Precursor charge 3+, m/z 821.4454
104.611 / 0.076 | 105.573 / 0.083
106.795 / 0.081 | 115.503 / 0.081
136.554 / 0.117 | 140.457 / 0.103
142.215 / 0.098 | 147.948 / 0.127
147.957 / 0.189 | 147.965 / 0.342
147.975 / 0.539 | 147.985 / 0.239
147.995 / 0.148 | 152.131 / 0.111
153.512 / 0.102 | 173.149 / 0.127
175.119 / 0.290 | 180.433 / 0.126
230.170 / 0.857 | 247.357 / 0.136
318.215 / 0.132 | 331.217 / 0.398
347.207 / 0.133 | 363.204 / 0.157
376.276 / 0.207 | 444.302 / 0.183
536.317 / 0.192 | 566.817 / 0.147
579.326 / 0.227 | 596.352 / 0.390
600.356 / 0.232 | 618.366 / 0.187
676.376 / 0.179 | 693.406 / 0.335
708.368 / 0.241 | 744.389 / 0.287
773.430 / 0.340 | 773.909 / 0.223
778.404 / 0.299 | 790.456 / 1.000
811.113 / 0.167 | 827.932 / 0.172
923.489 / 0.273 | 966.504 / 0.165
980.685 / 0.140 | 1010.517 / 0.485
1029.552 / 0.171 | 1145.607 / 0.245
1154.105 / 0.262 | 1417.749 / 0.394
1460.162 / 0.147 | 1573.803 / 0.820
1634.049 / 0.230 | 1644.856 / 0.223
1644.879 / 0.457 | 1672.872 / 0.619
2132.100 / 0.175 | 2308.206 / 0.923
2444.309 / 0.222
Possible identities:
* [TMT6plex]-TLSSPSSRPSGEASVPPPPAVGR - very high
Elemental formula: C103[13C]4H177N30[15N]O35
Calculated monoisotopic mass: 2461.3128 Da
Share of listed intensity explained: 52%
Cleavages seen: 12 of 22
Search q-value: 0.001
Protein match: Ataxin 2 like (ATXN2L, A0A8C0R9B6)
Species: Canis lupus
Interpreted peaks: 790.456 -> y_8 | 230.170 -> intact tag | 1573.803 -> b_14 | 1672.872 -> b_15 | 1644.879 -> a_15 | 331.217 -> b_1 | 1417.749 -> y_15 | 596.352 -> y_6 | 773.430 -> y_8-NH3 | 693.406 -> y_7 | 778.404 -> b_14-H2O++ | 175.119 -> y_1 | 708.368 -> b_12++ | 600.356 -> b_4-H2O | 579.326 -> y_6-NH3 | 618.366 -> b_4 | 444.302 -> b_2 | 676.376 -> y_7-NH3 | 2132.100 -> b_20 | 827.932 -> b_15-H2O++ | 966.504 -> y_20++ | 363.204 -> internal-PPPA | 347.207 -> y_7++

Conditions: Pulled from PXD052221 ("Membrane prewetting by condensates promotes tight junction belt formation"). Taxonomy: Canis lupus familiaris. The proteins were cleaved with trypsin. The instrument was Orbitrap Fusion Lumos.